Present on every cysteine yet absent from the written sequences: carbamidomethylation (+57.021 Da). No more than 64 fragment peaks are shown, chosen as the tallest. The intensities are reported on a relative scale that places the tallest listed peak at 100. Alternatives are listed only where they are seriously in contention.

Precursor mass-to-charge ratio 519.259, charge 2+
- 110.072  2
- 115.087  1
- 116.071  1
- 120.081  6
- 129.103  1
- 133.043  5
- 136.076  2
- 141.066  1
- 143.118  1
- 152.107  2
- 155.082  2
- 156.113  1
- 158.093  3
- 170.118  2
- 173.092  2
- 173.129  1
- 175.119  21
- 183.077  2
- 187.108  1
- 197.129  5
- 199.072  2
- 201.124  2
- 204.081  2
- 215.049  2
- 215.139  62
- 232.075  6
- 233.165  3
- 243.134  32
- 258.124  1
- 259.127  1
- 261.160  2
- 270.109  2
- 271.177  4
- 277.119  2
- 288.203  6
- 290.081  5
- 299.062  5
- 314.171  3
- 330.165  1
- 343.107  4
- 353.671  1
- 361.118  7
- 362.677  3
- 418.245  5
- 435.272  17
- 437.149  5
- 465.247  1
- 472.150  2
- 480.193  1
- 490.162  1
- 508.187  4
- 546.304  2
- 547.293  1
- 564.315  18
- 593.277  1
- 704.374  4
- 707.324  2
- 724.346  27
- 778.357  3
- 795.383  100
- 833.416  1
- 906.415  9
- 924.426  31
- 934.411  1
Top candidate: LEACEFLR 0.99
Modified residues: only the fixed ones
Calculated mass: 1036.5012 Da
Matched intensity: 88%
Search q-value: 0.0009
From protein: Lactotransferrin (LTF, P02788)
Residues: 702-709
Taxon: Homo sapiens
Observed mass: 1036.503 Da
Residues whose order the peaks leave open: none
Assigned peaks:
* 175.119 = y1
* 288.203 = y2
* 435.272 = y3
* 564.315 = y4
* 724.346 = y5
* 362.677 = y5++
* 795.383 = y6
* 924.426 = y7
* 243.134 = b2
* 314.171 = b3
* 158.093 = y1-NH3
* 271.177 = y2-NH3
* 418.245 = y3-NH3
* 546.304 = y4-H2O
* 547.293 = y4-NH3
* 707.324 = y5-NH3
* 353.671 = y5-H2O++
* 778.357 = y6-NH3
* 906.415 = y7-H2O
* 215.139 = a2
* 204.081 = int AC-CO
* 232.075 = int AC
* 233.165 = int FL-CO
* 261.160 = int FL
* 277.119 = int EF
* 290.081 = int CE
* 343.107 = int EAC-H2O
* 361.118 = int EAC
* 437.149 = int CEF
* 490.162 = int EACE
* 508.187 = int ACEF
* 120.081 = F immonium
* 133.043 = C(cam) immonium

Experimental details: Organism: Homo sapiens. Conditions of this sample: material: sputum. Proteins were proteolysed with trypsin. Recorded on Q Exactive HF.